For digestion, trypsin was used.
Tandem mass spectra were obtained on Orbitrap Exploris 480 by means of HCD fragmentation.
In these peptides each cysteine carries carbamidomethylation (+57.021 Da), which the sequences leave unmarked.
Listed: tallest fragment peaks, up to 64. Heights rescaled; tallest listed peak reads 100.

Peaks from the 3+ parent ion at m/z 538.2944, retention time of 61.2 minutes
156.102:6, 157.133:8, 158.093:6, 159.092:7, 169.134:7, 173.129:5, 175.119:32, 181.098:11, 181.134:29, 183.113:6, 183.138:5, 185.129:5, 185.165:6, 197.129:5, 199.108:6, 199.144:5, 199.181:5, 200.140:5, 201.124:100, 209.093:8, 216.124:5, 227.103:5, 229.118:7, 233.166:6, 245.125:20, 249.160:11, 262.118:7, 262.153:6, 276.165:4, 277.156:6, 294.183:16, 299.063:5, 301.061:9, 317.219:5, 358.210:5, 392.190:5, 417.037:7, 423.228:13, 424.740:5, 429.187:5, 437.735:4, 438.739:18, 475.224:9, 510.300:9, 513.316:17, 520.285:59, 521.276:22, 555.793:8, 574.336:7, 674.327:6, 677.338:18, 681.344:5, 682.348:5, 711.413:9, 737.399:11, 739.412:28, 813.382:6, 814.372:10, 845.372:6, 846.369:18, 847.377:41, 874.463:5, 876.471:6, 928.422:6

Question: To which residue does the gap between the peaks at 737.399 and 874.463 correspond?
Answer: Gap of 137.064 observed, consistent with residue mass 137.059 for histidine (H).

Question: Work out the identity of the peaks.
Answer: imm. W at 159.092 | y(3) at 317.219 | y(7)++ at 437.735 | b(8)++ at 438.739 | b(5) at 513.316 | b(10)++ at 555.793 | y(5) at 574.336 | b(12)++ at 677.338 | a(7) at 711.413 | y(6) at 737.399 | b(7) at 739.412 | y(7) at 874.463 | b(8) at 876.471

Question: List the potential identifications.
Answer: RVIGSPEHYAWGIK - 99%

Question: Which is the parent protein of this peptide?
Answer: Low molecular mass lipoprotein 3 (LP3, Q00802), residues 241 to 254; the same sequence is also encoded elsewhere (other genes: 4).